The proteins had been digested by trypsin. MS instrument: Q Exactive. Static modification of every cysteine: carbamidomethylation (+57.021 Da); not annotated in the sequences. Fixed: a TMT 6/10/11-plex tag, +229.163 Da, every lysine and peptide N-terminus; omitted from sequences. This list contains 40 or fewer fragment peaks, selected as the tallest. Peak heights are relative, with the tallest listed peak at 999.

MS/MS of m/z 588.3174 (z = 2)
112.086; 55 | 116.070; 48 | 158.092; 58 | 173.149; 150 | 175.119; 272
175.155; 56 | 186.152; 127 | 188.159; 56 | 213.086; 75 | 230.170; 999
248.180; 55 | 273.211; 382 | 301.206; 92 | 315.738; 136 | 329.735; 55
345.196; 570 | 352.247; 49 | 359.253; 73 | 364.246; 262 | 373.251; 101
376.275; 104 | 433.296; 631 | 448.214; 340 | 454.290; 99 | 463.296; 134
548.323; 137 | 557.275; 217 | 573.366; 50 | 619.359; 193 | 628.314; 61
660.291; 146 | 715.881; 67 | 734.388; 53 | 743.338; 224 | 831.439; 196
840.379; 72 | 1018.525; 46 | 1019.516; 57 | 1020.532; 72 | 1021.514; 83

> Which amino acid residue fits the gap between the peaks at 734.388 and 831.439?
Peak-to-peak difference 97.051; matches proline (P), residue mass 97.053.

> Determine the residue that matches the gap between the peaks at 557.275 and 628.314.
The separation is 71.039, consistent with alanine (A) at residue mass 71.037.

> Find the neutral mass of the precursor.
1174.620 Da, from (m/z − 1.00728) × 2.

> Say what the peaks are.
230.170: tag ion
345.196: b1
376.275: y1
433.296: y2
548.323: y3
557.275: b3
619.359: y4
628.314: b4
734.388: y5
743.338: b5
831.439: y6

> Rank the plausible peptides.
DPDAN[+0.9840]GK [confident, 99%]

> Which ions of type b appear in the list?
b1, b3, b4 and b5.

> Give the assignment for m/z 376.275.
Ion y1 is the peak at m/z 376.275: the last residue (K), charge 1+.